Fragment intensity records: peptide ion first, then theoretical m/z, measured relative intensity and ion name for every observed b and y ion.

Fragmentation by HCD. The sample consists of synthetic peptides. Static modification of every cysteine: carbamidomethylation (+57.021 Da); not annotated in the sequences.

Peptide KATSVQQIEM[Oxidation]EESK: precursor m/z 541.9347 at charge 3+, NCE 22
147.113 3 y1
200.139 1 b2
234.145 8 y2
244.147 1 b5^2
301.187 4 b3
308.177 29 b6^2
320.136 2 y5^2
363.187 4 y3
372.206 41 b7^2
384.658 10 y6^2
388.219 6 b4
428.748 16 b8^2
441.200 16 y7^2
487.287 39 b5
492.230 6 y4
493.269 4 b9^2
505.229 9 y8^2
566.787 3 b10^2
569.258 9 y9^2
615.346 28 b6
618.792 1 y10^2
631.308 2 b11^2
639.265 24 y5
695.830 3 b12^2
712.832 1 y12^2
739.346 2 b13^2
743.405 52 b7
748.351 1 y13^2
768.308 100 y6
856.489 8 b8
881.392 45 y7
985.531 2 b9
1009.451 21 y8

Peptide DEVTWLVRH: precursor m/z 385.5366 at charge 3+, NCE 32
156.077 100 y1
245.077 36 b2
312.178 12 y2
406.232 11 y6^2
411.246 51 y3
524.330 96 y4
710.410 42 y5
811.457 18 y6

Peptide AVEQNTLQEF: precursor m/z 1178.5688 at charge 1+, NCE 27
166.086 10 y1
171.113 13 b2
295.129 3 y2
300.155 13 b3
423.187 30 y3
428.214 29 b4
536.271 9 y4
542.257 43 b5
637.319 9 y5
643.305 100 b6
751.362 10 y6
756.389 69 b7
879.421 12 y7
884.447 38 b8
1008.463 5 y8
1013.490 48 b9

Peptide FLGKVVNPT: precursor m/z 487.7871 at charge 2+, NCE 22
120.066 5 y1
217.118 94 y2
261.160 43 b2
331.161 17 y3
379.732 5 b7^2
414.253 3 y8^2
428.258 8 b8^2
430.230 2 y4
446.276 3 b4
529.298 1 y5
545.345 6 b5
644.413 21 b6
657.393 4 y6
714.414 100 y7
758.456 76 b7
827.499 10 y8

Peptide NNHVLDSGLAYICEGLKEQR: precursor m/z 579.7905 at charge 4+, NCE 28
175.119 3 y1
229.093 1 b2
303.178 9 y2
347.169 1 b6^2
365.714 1 y6^2
366.152 5 b3
378.197 2 y9^3
390.685 1 b7^2
419.196 6 b8^2
430.235 2 y7^2
432.220 5 y3
432.552 7 y10^3
456.231 3 y11^3
465.220 11 b4
475.738 7 b9^2
493.926 1 y12^3
510.251 38 y8^2
511.257 8 b10^2
560.315 4 y4
566.793 68 y9^2
578.305 6 b5
592.788 1 b11^2
648.324 94 y10^2
649.330 20 b12^2
673.399 2 y5
683.843 100 y11^2
693.331 7 b6
730.421 9 y6
734.704 3 y19^3
740.385 7 y12^2
768.896 7 y13^2
780.363 3 b7
812.412 3 y14^2
837.385 41 b8
859.463 6 y7
869.925 1 y15^2
950.469 12 b9
1019.494 12 y8
1021.506 8 b10
1132.578 2 y9
1184.569 1 b11

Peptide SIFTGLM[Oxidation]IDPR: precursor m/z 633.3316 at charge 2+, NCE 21
175.119 1 y1
201.123 31 b2
272.172 100 y2
348.192 17 b3
387.199 11 y3
409.215 1 y7^2
449.239 13 b4
459.739 8 y8^2
500.283 8 y4
506.261 3 b5
533.273 79 y9^2
589.816 1 y10^2
619.345 5 b6
647.318 20 y5
760.402 9 y6
766.380 5 b7
817.424 35 y7
879.464 6 b8
918.471 32 y8
994.491 19 b9
1065.540 31 y9
1091.544 1 b10

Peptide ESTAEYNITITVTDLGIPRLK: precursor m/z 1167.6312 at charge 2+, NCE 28
318.130 17 b3
389.167 16 b4
513.351 100 y4
518.209 19 b5
681.273 25 b6
683.456 32 y6
796.540 58 y7
908.400 33 b8
1012.615 36 y9
1111.683 22 y10
1212.731 94 y11
1325.815 31 y12
1426.863 88 y13

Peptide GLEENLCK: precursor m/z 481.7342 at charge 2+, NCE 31
147.113 34 y1
171.113 50 b2
300.155 6 b3
307.143 46 y2
420.228 12 y3
453.223 4 y7^2
534.270 25 y4
656.325 4 b6
663.313 41 y5
792.356 100 y6

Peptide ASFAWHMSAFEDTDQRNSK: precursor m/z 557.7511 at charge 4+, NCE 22
147.113 3 y1
159.076 14 b2
306.145 3 b3
316.677 3 y5^2
377.182 2 b4
424.715 5 y7^2
482.228 3 y8^2
555.914 4 y14^3
617.941 20 y15^3
641.620 31 y16^3
655.802 3 y11^2
690.643 100 y17^3
719.653 30 y18^3
764.838 6 y13^2
833.368 6 y14^2

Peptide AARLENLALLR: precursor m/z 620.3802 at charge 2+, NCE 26
143.081 8 b2
175.119 100 y1
288.203 10 y2
299.183 24 b3
384.722 8 b7^2
401.287 9 y3
412.267 6 b4
420.240 14 b8^2
472.324 9 y4
476.782 15 b9^2
541.309 32 b5
549.343 9 y9^2
585.408 9 y5
699.451 42 y6
768.436 9 b7
828.494 19 y7
839.473 22 b8
941.578 36 y8
952.557 30 b9
1065.641 45 b10

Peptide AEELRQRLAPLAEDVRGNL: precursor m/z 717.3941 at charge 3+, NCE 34
132.102 5 y1
201.087 15 b2
246.145 1 y2
330.130 6 b3
364.190 2 b6^2
442.241 13 b7^2
459.267 2 y4
498.783 4 b8^2
534.301 6 b9^2
542.293 5 y10^2
558.336 61 y5
582.828 1 b10^2
599.315 4 b5
639.370 5 b11^2
673.363 7 y6
674.888 5 b12^2
712.404 3 y13^2
727.373 2 b6
739.410 10 b13^2
776.434 5 y14^2
796.923 100 b14^2
802.405 9 y7
846.457 7 b15^2
873.442 18 y8
986.527 7 y9
1083.579 15 y10
1154.616 4 y11
1267.700 2 y12

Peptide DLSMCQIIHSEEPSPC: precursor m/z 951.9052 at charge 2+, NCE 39
179.048 41 y1
229.118 8 b2
276.101 100 y2
316.150 8 b3
363.133 5 y3
447.191 2 b4
460.186 3 y4
607.221 2 b5
735.280 4 b6
848.364 4 b7
942.362 1 y8
961.448 1 b8
1098.507 2 b9
1168.530 1 y10
1185.539 1 b10
1296.589 1 y11
1314.582 1 b11
1443.624 1 b12